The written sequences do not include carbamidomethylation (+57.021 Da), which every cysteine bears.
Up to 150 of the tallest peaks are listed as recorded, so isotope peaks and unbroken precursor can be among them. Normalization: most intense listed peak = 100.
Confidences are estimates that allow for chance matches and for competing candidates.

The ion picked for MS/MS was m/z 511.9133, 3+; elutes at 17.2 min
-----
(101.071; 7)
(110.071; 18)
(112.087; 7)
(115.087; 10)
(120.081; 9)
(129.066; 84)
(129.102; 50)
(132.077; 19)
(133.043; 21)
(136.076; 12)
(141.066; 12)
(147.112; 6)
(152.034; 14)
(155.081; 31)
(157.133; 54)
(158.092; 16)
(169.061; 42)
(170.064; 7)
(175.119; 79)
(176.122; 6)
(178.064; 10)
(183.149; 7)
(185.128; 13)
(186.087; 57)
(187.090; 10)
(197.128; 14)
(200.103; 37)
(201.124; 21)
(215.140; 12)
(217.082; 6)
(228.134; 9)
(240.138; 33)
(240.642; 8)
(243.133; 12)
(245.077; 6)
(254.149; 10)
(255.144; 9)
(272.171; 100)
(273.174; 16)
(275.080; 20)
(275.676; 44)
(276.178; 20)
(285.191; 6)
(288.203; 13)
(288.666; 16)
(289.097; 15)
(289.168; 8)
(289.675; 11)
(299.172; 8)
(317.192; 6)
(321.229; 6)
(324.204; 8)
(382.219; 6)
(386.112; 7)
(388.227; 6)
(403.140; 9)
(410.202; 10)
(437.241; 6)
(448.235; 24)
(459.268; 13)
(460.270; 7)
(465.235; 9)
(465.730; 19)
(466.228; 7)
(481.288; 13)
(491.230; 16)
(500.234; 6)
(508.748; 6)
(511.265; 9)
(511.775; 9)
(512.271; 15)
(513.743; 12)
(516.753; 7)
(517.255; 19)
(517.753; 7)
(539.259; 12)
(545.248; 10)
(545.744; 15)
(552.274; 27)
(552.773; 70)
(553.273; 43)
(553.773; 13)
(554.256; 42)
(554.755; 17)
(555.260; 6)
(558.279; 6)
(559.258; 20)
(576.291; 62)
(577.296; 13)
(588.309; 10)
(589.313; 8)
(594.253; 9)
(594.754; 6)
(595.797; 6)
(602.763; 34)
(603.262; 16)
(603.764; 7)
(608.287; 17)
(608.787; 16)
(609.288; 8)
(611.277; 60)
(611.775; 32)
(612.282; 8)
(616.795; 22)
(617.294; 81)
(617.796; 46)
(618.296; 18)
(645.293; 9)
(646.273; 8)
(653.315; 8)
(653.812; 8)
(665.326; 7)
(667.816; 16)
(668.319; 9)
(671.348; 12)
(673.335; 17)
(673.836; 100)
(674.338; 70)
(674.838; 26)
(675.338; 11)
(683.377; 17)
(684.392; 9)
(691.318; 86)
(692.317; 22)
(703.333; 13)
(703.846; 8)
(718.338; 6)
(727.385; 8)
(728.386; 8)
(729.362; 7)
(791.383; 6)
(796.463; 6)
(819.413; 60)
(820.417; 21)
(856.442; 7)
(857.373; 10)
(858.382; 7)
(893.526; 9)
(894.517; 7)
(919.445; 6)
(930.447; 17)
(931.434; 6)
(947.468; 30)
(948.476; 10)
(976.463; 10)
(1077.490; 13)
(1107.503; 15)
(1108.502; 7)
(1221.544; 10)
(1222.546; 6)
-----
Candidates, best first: {"GAAINCQKDQCLR": "very high, 99%"}
Modified residues: only the fixed ones; Chemical formula: C60H104N22O21S2; Calculated monoisotopic mass: 1532.7188 Da; Share of listed intensity explained: 35%; Bonds covered: 11 of 12; Observed mass: 1532.718 Da; Residues whose order the peaks leave open: G1-A2
Marked peaks: 101.071 (a2), 112.087 (imm R-17), 129.066 (b2), 133.043 (imm C(cam)), 158.092 (y1-17), 175.119 (y1), 176.122 (y1 13C), 200.103 (b3), 288.203 (y2), 403.140 (internal NCQ), 410.202 (b5-17), 448.235 (y3), 465.235 (y7-18(2+)), 465.730 (y7-17(2+)), 466.228 (y7-17(2+) 13C), 545.248 (y8-18(2+)), 545.744 (y8-17(2+)), 554.256 (y8(2+)), 554.755 (y8(2+) 13C), 555.260 (y8(2+) 13C2), 558.279 (y4-18), 576.291 (y4), 577.296 (y4 13C), 602.763 (y9-17(2+)), 603.262 (y9-17(2+) 13C), 603.764 (y9-17(2+) 13C2), 611.277 (y9(2+)), 611.775 (y9(2+) 13C), 612.282 (y9(2+) 13C2), 667.816 (y10(2+)), 668.319 (y10(2+) 13C), 691.318 (y5), 692.317 (y5 13C), 703.333 (y11(2+)), 819.413 (y6), 820.417 (y6 13C), 930.447 (y7-17), 947.468 (y7), 948.476 (y7 13C), 1107.503 (y8), 1108.502 (y8 13C), 1221.544 (y9), 1222.546 (y9 13C)
Further peaks fit a co-eluting peptide: GQLEACQREAAAAR (3+), giving 186.087 (b2), 299.172 (b3), 317.192 (y3), 388.227 (y4), 459.268 (y5), 588.309 (y6)

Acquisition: For these spectra the fragmentation method was HCD. The peptides are synthetic standards.